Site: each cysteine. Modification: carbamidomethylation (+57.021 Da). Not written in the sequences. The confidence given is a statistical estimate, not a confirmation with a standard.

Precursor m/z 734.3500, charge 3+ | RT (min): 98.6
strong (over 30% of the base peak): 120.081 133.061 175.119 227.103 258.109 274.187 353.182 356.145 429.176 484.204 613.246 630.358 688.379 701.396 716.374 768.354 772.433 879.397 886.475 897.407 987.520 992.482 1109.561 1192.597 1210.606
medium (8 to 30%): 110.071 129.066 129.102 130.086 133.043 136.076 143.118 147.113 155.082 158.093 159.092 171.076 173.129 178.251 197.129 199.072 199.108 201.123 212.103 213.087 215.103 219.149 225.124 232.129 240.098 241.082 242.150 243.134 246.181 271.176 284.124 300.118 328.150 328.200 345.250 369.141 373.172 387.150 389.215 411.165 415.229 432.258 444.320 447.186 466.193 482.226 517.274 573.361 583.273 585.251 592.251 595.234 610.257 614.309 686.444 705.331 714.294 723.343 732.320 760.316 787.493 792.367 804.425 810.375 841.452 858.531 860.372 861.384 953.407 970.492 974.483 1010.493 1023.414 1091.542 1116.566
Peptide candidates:
#1 EQQSHLSSIVTPEEQEFVN, high, 99%
Mods: none
Theoretical neutral mass: 2200.0284 Da
Mass error: -0.1 ppm
Backbone bonds with an ion: 10 of 18
Observed mass: 2200.028 Da
Matched peaks: 133.061 = y1; 232.129 = y2; 258.109 = b2; 610.257 = b5; 723.343 = b6; 810.375 = b7; 897.407 = b8; 1010.493 = b9; 1109.561 = b10; 1210.606 = b11; 215.103 = y2-NH3; 240.098 = b2-H2O; 241.082 = b2-NH3; 369.141 = b3-NH3; 592.251 = b5-H2O; 705.331 = b6-H2O; 792.367 = b7-H2O; 879.397 = b8-H2O; 992.482 = b9-H2O; 1091.542 = b10-H2O; 1192.597 = b11-H2O; 328.150 = int. TPE; 356.145 = int. PEE; 387.150 = int. EEQ; 484.204 = int. PEEQ; 613.246 = int. PEEQE; 760.316 = int. PEEQEF; 110.071 = Imm-H; 120.081 = Imm-F

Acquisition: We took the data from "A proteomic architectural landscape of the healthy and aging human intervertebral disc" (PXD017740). Biological source: Homo sapiens. Proteolysis: trypsin. Instrument = Orbitrap Fusion Lumos; fragmentation = HCD.